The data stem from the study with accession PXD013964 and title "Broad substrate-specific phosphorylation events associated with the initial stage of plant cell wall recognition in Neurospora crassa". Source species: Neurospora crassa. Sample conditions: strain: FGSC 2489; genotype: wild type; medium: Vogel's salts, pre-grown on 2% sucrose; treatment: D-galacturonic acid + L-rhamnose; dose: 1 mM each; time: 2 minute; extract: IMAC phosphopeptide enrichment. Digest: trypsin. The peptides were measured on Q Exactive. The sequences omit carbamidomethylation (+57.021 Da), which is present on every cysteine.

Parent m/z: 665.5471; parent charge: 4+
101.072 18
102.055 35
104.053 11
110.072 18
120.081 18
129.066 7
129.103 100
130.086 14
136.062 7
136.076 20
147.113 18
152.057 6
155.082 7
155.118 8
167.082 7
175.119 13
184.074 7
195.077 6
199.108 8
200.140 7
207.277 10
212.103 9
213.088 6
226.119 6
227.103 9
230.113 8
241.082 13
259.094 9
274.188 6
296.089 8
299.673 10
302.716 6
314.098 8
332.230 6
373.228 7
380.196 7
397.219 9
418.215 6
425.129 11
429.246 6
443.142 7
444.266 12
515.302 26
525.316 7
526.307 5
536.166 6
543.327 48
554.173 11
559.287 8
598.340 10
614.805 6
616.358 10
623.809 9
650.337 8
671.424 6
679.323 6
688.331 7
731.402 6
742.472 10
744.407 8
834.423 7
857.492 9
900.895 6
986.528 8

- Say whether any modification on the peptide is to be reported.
  Yes; phosphorylation on S10.

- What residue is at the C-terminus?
  Lysine (K).

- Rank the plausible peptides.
  KLMAATQEES[Phospho]DEEMEDAKPNGKK
Probability: 0.90
Other candidates: KLMAAT[Phospho]QEESDEEMEDAKPNGKK (confidence 0.10)

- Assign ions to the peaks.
  imm. Q 101.072
imm. E 102.055
imm. M 104.053
y1-H2O 129.103
y1-NH3 130.086
y1 147.113
b6-H2O²⁺ 299.673
y3 332.230
b3 373.228
int. KPNG 397.219
y8²⁺ 429.246
b4 444.266
b5 515.302
y5 543.327
y10²⁺ 559.287
b6-H2O 598.340
y11-H2O²⁺ 614.805
y11²⁺ 623.809
y6 671.424
y12-H2O²⁺ 679.323
y12²⁺ 688.331
b7 744.407
y8 857.492
y9 986.528